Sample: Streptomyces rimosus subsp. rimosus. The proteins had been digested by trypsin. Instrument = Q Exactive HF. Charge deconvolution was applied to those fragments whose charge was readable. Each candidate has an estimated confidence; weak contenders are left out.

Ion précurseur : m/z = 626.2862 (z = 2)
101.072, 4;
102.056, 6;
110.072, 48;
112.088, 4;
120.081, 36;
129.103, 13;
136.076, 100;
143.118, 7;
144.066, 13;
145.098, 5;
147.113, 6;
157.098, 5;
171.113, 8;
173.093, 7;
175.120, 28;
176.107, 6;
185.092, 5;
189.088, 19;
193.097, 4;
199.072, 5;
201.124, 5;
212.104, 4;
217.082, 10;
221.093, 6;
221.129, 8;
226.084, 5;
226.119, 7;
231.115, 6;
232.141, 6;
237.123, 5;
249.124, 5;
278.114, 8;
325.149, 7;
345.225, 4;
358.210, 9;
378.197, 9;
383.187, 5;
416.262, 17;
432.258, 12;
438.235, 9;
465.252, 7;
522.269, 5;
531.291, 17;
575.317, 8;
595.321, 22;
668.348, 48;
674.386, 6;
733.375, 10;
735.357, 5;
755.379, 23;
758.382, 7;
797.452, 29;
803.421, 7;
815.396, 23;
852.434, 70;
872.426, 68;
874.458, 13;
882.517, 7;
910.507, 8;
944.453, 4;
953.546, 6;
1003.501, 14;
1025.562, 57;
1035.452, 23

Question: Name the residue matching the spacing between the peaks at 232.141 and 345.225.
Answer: The difference is 113.084, which corresponds to leucine or isoleucine (L/I), residue mass 113.084.

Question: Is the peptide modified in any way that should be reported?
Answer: No modifications to list.

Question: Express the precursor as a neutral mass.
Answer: Result 1250.558 Da; calc: (m/z − 1.00728) × 2.

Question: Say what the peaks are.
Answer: y1 +R (175.120) | y2 +G (232.141) | y3 +L (345.225) | y4 +S (432.258) | y5 +Y (595.321) | y6 +Y (758.382) | y8 +GG (872.426) | b2 +DT (217.082) | b2-H2O (199.072) | a2 (189.088) | internal YGG (278.114) | immonium R-NH3 (112.088) | immonium Y (136.076)

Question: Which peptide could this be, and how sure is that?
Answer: DTYGGYYSLGR [secure, 99%]

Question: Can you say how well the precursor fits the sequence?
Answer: Using the theoretical m/z of 626.2857, one obtains an error of +0.9 ppm.

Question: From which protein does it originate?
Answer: Oxidoreductase (SRIMR7_21895, A0ABY3Z8M3), residues 370 to 380.

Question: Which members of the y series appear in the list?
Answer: y1, y2, y3, y4, y5, y6 and y8.